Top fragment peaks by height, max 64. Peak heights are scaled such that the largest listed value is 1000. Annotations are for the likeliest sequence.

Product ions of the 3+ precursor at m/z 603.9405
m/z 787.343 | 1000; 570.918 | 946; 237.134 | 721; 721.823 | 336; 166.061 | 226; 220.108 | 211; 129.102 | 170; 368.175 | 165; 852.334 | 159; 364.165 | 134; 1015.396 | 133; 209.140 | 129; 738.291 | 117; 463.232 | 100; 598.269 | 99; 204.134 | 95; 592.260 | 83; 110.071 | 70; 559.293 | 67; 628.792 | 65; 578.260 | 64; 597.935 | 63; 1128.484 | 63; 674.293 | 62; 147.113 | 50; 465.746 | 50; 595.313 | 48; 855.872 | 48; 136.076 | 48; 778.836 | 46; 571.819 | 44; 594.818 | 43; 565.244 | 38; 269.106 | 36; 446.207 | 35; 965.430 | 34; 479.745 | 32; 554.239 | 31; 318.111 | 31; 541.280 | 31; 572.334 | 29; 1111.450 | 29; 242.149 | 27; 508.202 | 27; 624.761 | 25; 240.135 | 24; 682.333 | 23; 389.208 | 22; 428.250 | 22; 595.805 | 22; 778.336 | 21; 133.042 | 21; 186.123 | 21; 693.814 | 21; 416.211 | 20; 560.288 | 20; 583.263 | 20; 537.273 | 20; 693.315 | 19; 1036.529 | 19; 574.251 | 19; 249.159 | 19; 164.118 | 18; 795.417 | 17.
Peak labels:
y13++ 787.343
y14+++ 570.918
b2+ 237.134
y12++ 721.823
y1-H2O+ 129.102
b3+ 368.175
y7+ 852.334
y3+ 364.165
y8+ 1015.396
a2+ 209.140
y6+ 738.291
y4+ 463.232
parent-NH3+++ 598.269
y2+ 204.134
imm H 110.071
y10++ 628.792
y5+ 578.260
parent-H2O+++ 597.935
y9+ 1128.484
b11++ 674.293
y1+ 147.113
y14++ 855.872
imm Y 136.076
y13-NH3++ 778.836
internal-HM 269.106
y4-NH3+ 446.207
b8++ 479.745
b5+ 554.239
internal-MGE 318.111
y9-NH3+ 1111.450
y8++ 508.202
b6+ 682.333
b7-H2O++ 389.208
internal-GEKL 428.250
y13-H2O++ 778.336
imm C(cam) 133.042
y2-H2O+ 186.123
y11++ isotope 693.814
y11++ 693.315
b7+ 795.417
Best match: VHMGEKLYNC[+57.0215]DVC[+57.0215]GK
ID confidence: 99%
Alternatives: nothing close
PTMs: carbamidomethylation on C10 and carbamidomethylation on C13
Theoretical neutral mass: 1808.8008 Da
Precursor mass error: -0.6 ppm
Neutral mass: 1808.800 Da

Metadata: Experimental condition: run type: standard. Ions fragmented via HCD. Origin: chemical peptide synthesis.